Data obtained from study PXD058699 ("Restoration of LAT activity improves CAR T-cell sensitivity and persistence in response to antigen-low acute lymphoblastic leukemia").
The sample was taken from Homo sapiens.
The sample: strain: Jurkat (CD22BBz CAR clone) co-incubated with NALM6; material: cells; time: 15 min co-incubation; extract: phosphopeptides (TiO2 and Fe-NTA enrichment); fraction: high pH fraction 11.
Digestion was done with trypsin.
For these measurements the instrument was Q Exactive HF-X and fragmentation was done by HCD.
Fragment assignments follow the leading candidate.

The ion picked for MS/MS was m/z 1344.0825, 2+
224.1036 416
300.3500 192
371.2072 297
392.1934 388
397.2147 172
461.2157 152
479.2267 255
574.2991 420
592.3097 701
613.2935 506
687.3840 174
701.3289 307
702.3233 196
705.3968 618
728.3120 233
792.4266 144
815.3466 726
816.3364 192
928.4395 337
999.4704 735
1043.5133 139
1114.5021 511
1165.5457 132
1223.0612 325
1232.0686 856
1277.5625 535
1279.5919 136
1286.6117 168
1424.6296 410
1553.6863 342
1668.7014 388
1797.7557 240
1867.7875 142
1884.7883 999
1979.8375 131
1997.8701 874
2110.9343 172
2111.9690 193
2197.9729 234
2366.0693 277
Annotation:
m/z 224.1036: b3-H3PO4
m/z 392.1934: b5-H3PO4
m/z 397.2147: y3
m/z 479.2267: b6-H3PO4
m/z 592.3097: b7-H3PO4
m/z 613.2935: y5
m/z 705.3968: b8-H3PO4
m/z 728.3120: y6
m/z 792.4266: b9-H3PO4
m/z 815.3466: y7
m/z 928.4395: y8
m/z 999.4704: y9
m/z 1114.5021: y10
m/z 1165.5457: b12-H3PO4
m/z 1223.0612: y22-H2O^2
m/z 1232.0686: y22^2
m/z 1277.5625: y11
m/z 1424.6296: y12
m/z 1553.6863: y13
m/z 1668.7014: y14
m/z 1797.7557: y15
m/z 1884.7883: y16
m/z 1979.8375: y17-H2O
m/z 1997.8701: y17
m/z 2110.9343: y18
m/z 2197.9729: y19
m/z 2366.0693: y21
Leading candidate: GS[+79.9663]PPASILSEDEFYDALSDSESER[+6.0201] (90%)
Modifications: phosphorylation on S2 and a heavy SILAC label on R24 | Calculated mass: 2686.1267 Da | Precursor mass error: +8.8 ppm | Cleavages seen: 18 of 23 | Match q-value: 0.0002